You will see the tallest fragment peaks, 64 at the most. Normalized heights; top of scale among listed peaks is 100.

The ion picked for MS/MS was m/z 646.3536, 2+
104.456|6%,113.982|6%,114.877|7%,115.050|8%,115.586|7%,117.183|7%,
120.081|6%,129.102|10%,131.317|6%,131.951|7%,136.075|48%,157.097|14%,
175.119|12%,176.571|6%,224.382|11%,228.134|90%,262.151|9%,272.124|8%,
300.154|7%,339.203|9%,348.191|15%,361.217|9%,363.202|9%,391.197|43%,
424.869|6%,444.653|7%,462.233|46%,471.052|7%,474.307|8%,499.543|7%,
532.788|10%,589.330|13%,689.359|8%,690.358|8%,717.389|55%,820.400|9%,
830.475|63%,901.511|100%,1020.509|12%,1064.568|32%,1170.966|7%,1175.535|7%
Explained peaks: 175.119 (y_1), 262.151 (y_2), 361.217 (y_3), 474.307 (y_4), 589.330 (y_5), 717.389 (y_6), 830.475 (y_7), 901.511 (y_8), 1064.568 (y_9), 532.788 (y_9++), 115.050 (b_1), 228.134 (b_2), 391.197 (b_3), 462.233 (b_4), 363.202 (a_3), 348.191 (int. LYA), 136.075 (imm(Y))
Candidate: [+43.0058]-ALYALQDIVSR, firm, 99%
PTMs: carbamylation on the N-terminus
Chemical formula: C57H94N16O18
Calculated monoisotopic mass: 1290.6932 Da
Intensity explained: 74%
Bond coverage: 10 of 10
Protein match: Pericentriolar material 1 protein (PCM1, Q15154)
Residues: 1422-1432
Neutral mass: 1290.693 Da
Order taken from the database: none

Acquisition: The biological source of the sample is Homo sapiens. Digestion protease: trypsin. Fragmentation: HCD.